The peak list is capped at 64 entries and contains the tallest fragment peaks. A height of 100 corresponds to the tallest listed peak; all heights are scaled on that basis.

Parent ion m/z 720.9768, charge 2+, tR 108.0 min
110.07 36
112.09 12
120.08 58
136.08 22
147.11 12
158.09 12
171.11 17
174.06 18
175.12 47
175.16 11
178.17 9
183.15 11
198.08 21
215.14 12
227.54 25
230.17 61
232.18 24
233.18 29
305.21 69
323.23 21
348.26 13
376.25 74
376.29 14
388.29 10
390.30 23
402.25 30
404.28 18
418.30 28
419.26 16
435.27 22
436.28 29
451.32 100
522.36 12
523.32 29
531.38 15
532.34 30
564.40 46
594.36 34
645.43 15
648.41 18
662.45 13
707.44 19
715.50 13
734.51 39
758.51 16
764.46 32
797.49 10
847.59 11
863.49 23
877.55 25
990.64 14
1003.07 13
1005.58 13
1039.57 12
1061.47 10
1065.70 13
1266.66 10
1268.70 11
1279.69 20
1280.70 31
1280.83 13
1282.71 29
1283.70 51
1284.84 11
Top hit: [TMTpro]-AFALGILK[TMTpro]
Estimated probability: 99%
Lower-ranked matches: none close
Modified residues: a TMTpro tag on the N-terminus and a TMTpro tag on K8
Molecular formula: C57[13C]14H119N11[15N]4O15
Calculated mass: 1439.9361 Da
Error: +2.0 ppm
Matched intensity: 37%
Bonds covered: 7 of 7
From protein: N-alpha-acetyltransferase 35, NatC auxiliary subunit (NAA35, Q5VZE5)
Position in protein: 148-155
Measured neutral mass: 1439.939 Da
Assigned peaks: 120.08 (immonium F), 305.21 (cleaved tag), 348.26 (a1), 376.25 (b1), 451.32 (y1), 523.32 (b2), 564.40 (y2), 594.36 (b3), 707.44 (b4), 734.51 (y4), 764.46 (b5), 847.59 (y5), 877.55 (b6), 990.64 (b7), 1065.70 (y7)

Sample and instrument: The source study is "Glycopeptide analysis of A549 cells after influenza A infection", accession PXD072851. The proteins were cleaved with trypsin. Precursors were fragmented using HCD.